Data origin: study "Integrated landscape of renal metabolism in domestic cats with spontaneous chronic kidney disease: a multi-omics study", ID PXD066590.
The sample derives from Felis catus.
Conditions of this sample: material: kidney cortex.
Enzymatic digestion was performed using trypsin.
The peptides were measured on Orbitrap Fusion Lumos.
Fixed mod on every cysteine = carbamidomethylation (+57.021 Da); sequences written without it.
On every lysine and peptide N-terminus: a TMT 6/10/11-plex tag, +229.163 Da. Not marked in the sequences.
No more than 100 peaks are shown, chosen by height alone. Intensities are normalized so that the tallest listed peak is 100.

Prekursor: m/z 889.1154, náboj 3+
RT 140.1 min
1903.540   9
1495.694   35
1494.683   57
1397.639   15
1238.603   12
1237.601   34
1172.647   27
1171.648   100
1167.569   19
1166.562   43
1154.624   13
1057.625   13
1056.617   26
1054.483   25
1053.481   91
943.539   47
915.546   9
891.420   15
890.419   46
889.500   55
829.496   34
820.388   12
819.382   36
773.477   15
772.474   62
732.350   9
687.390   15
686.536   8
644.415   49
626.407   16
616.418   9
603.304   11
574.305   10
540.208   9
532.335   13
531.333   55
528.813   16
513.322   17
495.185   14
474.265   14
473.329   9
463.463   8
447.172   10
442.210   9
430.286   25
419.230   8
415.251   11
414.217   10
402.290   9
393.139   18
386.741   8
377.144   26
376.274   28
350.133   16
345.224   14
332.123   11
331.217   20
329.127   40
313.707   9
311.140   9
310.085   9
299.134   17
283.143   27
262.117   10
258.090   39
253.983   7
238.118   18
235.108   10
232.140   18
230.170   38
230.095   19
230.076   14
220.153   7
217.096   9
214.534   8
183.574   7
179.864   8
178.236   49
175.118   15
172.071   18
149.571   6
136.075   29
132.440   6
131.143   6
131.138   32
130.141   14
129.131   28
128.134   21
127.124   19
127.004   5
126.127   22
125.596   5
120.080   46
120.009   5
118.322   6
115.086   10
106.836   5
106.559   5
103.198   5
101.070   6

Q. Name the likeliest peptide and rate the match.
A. TVTLQGNLDPCALYASEEEIGR, 99%

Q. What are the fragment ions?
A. 101.070 is Q immonium, 126.127 is reporter, 127.124 is reporter, 128.134 is reporter, 129.131 is reporter, 130.141 is reporter, 131.138 is reporter, 131.143 is reporter, 136.075 is Y immonium, 172.071 is int. GN, 175.118 is y1, 230.095 is int. PC-CO, 230.170 is whole tag, 232.140 is y2, 235.108 is int. YA, 258.090 is int. PC, 329.127 is int. PCA, 331.217 is b1, 345.224 is y3, 402.290 is a2, 419.230 is int. ALYA, 430.286 is b2, 442.210 is int. PCAL, 474.265 is y4, 513.322 is b3-H2O, 531.333 is b3, 532.335 is b3 isotope, 603.304 is y5, 616.418 is a4, 626.407 is b4-H2O, 644.415 is b4, 732.350 is y6, 772.474 is b5, 773.477 is b5 isotope, 819.382 is y7, 820.388 is y7 isotope, 829.496 is b6, 915.546 is a7, 943.539 is b7, 1053.481 is y9, 1054.483 is y9 isotope, 1056.617 is b8, 1057.625 is b8 isotope, 1154.624 is b9-NH3, 1166.562 is y10, 1167.569 is y10 isotope, 1171.648 is b9, 1172.647 is b9 isotope, 1237.601 is y11, 1238.603 is y11 isotope, 1397.639 is y12, 1494.683 is y13, 1495.694 is y13 isotope

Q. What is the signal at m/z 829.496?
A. The ion b6 gives the peak at m/z 829.496; it corresponds to the first 6 residues (TVTLQG), charge 1+.

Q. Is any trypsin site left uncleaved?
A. None were missed.

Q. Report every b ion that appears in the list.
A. b1, b2, b3, b4, b5, b6, b7, b8 and b9.